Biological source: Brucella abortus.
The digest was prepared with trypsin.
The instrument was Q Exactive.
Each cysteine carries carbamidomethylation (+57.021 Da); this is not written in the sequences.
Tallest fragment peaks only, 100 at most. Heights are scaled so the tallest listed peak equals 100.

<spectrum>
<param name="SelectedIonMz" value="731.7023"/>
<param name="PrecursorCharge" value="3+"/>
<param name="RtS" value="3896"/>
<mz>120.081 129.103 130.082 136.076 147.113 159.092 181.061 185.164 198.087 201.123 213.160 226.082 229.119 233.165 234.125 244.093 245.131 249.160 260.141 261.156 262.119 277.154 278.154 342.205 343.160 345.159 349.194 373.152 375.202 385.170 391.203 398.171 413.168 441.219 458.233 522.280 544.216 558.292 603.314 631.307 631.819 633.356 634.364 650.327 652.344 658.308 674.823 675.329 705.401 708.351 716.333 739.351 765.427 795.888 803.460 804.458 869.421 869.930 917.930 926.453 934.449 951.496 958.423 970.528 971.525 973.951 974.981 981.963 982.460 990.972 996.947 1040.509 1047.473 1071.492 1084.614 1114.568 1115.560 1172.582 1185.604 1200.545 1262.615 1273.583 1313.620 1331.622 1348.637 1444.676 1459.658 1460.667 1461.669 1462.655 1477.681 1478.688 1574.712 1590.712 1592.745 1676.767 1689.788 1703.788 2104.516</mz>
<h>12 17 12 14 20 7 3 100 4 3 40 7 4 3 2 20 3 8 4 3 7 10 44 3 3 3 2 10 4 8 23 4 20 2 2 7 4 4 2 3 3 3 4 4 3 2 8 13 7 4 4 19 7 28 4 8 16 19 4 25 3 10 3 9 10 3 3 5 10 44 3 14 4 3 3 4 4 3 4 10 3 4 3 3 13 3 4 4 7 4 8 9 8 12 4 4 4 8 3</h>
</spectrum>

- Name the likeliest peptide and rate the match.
  IVENFLESGNRPEWMIMK
Confidence: almost certain, 99%
Not ruled out: -

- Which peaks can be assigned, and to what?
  [(120.08, "Imm-F"), (129.10, "y1-H2O"), (147.11, "y1"), (159.09, "Imm-W"), (185.16, "a2"), (201.12, "internal VE-CO"), (213.16, "b2"), (226.08, "internal EN-H2O"), (229.12, "internal VE"), (234.13, "internal NF-CO"), (244.09, "internal EN"), (245.13, "internal MI"), (260.14, "y2-H2O"), (262.12, "internal NF"), (278.15, "y2"), (342.21, "b3"), (343.16, "internal VEN"), (375.20, "internal NFL"), (522.28, "y4"), (603.31, "b5"), (631.31, "y10++"), (674.82, "y11++"), (675.33, "y11++ isotope"), (708.35, "y5"), (739.35, "y12++"), (795.89, "y13++"), (869.42, "y14++"), (869.93, "y14++ isotope"), (917.93, "y15-NH3++"), (926.45, "y15++"), (934.45, "y7"), (981.96, "y16-H2O++"), (982.46, "y16-NH3++"), (990.97, "y16++"), (1040.51, "y17++"), (1331.62, "y11-NH3"), (1348.64, "y11"), (1459.66, "y12-H2O"), (1460.67, "y12-NH3"), (1461.67, "y12-NH3 isotope"), (1477.68, "y12"), (1478.69, "y12 isotope")]

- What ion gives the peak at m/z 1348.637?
  Ion: y11. m/z: 1348.637. Corresponds to the last 11 residues (SGNRPEWMIMK), charge 1+.

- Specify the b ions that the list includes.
  b2, b3 and b5.

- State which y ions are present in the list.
  y1, y2, y4, y5, y7, y10, y11, y12, y13, y14, y15, y16 and y17.

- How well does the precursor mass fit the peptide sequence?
  Theory gives m/z 731.6992; the error is then +4.2 ppm.